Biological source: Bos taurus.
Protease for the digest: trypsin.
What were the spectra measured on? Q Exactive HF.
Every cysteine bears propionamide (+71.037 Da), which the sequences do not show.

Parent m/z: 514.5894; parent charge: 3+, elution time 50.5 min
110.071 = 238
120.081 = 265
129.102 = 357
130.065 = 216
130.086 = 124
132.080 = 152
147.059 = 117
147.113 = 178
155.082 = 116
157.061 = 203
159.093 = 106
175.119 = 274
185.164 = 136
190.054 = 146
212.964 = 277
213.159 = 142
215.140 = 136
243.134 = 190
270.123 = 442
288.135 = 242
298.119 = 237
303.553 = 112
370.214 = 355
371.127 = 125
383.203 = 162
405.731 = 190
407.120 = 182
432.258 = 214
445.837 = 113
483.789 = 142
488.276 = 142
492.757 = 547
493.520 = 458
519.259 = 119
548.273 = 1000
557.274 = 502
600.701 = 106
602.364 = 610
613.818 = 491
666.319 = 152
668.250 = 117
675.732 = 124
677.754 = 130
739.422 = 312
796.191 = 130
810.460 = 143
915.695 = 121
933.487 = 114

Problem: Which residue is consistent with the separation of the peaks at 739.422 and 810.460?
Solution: Observed difference: 71.038. Matching residue: alanine (A). Residue mass: 71.037.

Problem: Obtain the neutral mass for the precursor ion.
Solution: Neutral mass: 1540.746 Da; formula: (m/z − 1.00728) × 3.

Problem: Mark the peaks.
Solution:
175.119: y1+
432.258: y4+
602.364: y6+
739.422: y7+
370.214: y7++
810.460: y8+
405.731: y8++
492.757: y9++
557.274: y10++
613.818: y11++
548.273: y10-H2O++
298.119: b2-H2O+
288.135: a2+
215.140: IE-CO internal
243.134: IE internal
110.071: immonium H
159.093: immonium W

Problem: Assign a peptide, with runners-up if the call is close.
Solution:
* EWIECAHGIGSIR, very strong

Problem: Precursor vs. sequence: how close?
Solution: theoretical_mz=514.5892; error=+0.5 ppm.